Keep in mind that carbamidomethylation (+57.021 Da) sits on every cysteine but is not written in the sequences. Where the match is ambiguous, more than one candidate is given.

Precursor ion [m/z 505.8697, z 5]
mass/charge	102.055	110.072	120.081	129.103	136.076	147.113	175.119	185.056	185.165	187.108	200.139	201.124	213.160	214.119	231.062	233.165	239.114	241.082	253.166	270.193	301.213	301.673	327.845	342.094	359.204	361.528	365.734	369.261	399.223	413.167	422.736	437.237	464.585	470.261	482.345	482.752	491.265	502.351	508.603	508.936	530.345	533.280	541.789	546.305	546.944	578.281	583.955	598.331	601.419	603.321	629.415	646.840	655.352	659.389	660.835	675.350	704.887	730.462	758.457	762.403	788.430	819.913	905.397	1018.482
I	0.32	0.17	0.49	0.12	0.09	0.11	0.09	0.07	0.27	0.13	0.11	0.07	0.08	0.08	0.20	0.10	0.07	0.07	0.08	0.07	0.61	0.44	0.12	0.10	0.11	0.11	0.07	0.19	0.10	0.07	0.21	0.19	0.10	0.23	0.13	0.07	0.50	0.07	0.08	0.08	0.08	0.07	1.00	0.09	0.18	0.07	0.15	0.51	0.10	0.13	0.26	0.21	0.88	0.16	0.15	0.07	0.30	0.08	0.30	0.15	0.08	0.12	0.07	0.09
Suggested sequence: VLRLFEEN(+0.98)DVNLTHIESRPSR
Reliability: 99%
Modifications: deamidation on N8 | Chemical formula: C109H177N33O36 | Theoretical neutral mass: 2524.3034 Da | Precursor error: +3.4 ppm | Stretches of unproven order: V1-L2, I15-E16, S17-R18, P19-S20
Peak labels:
y1 175.12
y3 359.20
y5^2 301.67
y7^2 422.74
y8^2 491.27
y8^3 327.85
y9^2 541.79
y9^3 361.53
y10^2 598.33
y10^3 399.22
y11^2 655.35
y11^3 437.24
y12^2 704.89
y12^3 470.26
y13^2 762.40
y13^3 508.60
y14^2 819.91
y14^3 546.94
b2 213.16
b3 369.26
b4 482.35
b5 629.42
b6 758.46
y8-NH3^2 482.75
y9-NH3^2 533.28
y11-NH3^2 646.84
b4-NH3^2 233.17
a2 185.17
a5 601.42
a6 730.46
int. VN 214.12
int. N(+0.98)D 231.06
int. TH 239.11
int. LR 270.19
int. LRLF 530.35
int. RLFE 546.31
imm(E) 102.06
imm(H) 110.07
imm(F) 120.08
y13^3 M+1 508.94

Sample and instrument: The sample was sourced from Homo sapiens. Conditions of this sample: method: Q Exactive, LC-MS/MS. The protease used was trypsin. Fragmentation | HCD.